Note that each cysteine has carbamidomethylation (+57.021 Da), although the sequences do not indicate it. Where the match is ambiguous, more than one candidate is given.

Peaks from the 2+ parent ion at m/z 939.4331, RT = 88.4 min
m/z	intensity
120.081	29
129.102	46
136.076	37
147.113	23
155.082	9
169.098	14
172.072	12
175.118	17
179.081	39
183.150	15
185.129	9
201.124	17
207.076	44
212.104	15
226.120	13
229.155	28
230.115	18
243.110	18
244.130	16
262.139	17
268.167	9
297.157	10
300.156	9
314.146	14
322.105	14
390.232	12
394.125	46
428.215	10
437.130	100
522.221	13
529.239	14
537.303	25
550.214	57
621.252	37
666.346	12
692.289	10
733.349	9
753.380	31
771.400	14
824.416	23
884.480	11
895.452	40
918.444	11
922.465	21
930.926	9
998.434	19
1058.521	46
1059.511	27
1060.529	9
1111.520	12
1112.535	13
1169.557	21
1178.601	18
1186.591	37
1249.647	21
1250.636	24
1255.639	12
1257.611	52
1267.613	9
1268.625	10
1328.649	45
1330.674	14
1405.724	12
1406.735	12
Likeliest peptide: [Carbamyl]-YDDLAAQYAASEFKDK (90%)
PTMs: carbamylation on the N-terminus
Molecular formula: C83H120N20O30
Calculated mass: 1876.8479 Da
Error: +2.0 ppm
Backbone bonds with an ion: 15 of 15
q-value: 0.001
Peak assignments: immonium F 120.08, y1-H2O 129.10, immonium Y 136.08, y1 147.11, a1 179.08, int. LA 185.13, b1 207.08, int. AAS-H2O 212.10, int. AAS 230.12, y2-H2O 244.13, y2 262.14, int. DLA 300.16, b2 322.11, y3 390.23, b3 437.13, a4 522.22, y4 537.30, b4 550.21, b5 621.25, y5 666.35, b6 692.29, y6 753.38, y7 824.42, y8 895.45, prec-NH3 2+ 930.93, y9 1058.52, y10-NH3 1169.56, y11 1257.61, y12 1328.65

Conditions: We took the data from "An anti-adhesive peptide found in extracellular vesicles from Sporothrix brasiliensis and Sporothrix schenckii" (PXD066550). Sample organism: Sporothrix sp. Proteolytic enzyme: trypsin. For these measurements the instrument was Orbitrap Exploris 480 and fragmentation was done by HCD.